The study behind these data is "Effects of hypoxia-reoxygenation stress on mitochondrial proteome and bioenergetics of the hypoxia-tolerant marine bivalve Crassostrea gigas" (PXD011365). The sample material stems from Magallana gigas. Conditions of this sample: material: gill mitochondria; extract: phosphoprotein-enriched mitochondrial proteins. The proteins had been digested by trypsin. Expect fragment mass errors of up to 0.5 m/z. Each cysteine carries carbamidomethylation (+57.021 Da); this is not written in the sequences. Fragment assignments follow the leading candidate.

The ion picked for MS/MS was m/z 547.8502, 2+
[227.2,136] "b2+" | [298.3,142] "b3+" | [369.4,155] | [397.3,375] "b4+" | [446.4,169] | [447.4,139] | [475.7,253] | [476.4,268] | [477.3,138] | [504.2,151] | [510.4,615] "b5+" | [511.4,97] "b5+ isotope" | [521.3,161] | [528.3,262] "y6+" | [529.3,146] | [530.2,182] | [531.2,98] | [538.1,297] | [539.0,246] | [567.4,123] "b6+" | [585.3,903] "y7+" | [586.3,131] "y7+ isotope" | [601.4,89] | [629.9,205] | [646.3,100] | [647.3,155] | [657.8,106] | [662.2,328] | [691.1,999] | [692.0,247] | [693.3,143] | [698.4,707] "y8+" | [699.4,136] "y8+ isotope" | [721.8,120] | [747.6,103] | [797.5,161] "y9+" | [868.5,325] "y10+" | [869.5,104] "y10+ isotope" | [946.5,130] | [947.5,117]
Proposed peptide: LLAVIGPVGAGK (0.90)
Modified residues: none; Molecular formula: C51H91N13O13; Calculated mass: 1093.6859 Da; Precursor error: -0.1 ppm; Neutral mass: 1093.686 Da